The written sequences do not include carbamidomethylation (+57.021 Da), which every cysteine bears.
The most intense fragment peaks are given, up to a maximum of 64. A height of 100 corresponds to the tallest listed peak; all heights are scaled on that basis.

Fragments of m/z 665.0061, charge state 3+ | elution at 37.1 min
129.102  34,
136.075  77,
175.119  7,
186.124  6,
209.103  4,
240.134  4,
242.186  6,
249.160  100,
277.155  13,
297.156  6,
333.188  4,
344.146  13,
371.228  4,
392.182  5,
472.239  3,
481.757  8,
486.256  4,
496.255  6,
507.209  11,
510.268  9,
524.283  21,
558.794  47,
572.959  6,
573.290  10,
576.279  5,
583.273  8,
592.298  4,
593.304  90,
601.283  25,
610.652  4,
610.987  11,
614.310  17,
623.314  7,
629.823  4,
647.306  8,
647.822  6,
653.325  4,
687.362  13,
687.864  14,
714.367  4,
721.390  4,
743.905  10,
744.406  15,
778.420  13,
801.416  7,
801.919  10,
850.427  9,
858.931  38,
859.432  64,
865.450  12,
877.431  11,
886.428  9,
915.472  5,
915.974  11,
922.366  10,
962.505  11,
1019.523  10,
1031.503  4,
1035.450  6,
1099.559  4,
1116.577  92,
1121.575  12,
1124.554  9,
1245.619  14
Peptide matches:
1. YIDDLKEPGPSGKPYSAR - secure
Modified residues: none; Chemical formula: C89H137N23O29; Monoisotopic mass: 1991.9953 Da; Precursor error: +0.6 ppm; Intensity explained: 83%; Bonds covered: 15 of 17; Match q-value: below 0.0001
Peak assignments: 136.075 (imm(Y)), 175.119 (y1), 186.124 (GK internal), 242.186 (LK internal), 249.160 (a2), 277.155 (b2), 297.156 (y5++), 333.188 (y3), 344.146 (IDD internal), 371.228 (LKE internal), 392.182 (b3), 472.239 (DDLK internal), 481.757 (y9++), 486.256 (DLKE internal), 496.255 (y4), 507.209 (b4), 510.268 (y10++), 524.283 (PGPSGK internal), 558.794 (y11++), 572.959 (y16+++), 573.290 (y16+++ iso1), 576.279 (y5-NH3), 593.304 (y5), 610.652 (y17+++), 614.310 (y12-H2O++), 623.314 (y12++), 687.362 (y13++), 687.864 (y13++ iso1), 743.905 (y14++), 744.406 (y14++ iso1), 778.420 (y7), 801.416 (y15++), 801.919 (y15++ iso1), 858.931 (y16++), 859.432 (y16++ iso1), 865.450 (y8), 877.431 (b7), 915.472 (y17++), 915.974 (y17++ iso1), 962.505 (y9), 1019.523 (y10), 1031.503 (b9), 1099.559 (y11-NH3), 1116.577 (y11), 1245.619 (y12)

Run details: The sample was sourced from Lathyrus oleraceus. Sample details: material: chloroplast membrane fraction; extract: sucrose gradient membrane fraction, in-gel tryptic digest. The sample was digested using trypsin. The mass spectrometer was Orbitrap Eclipse.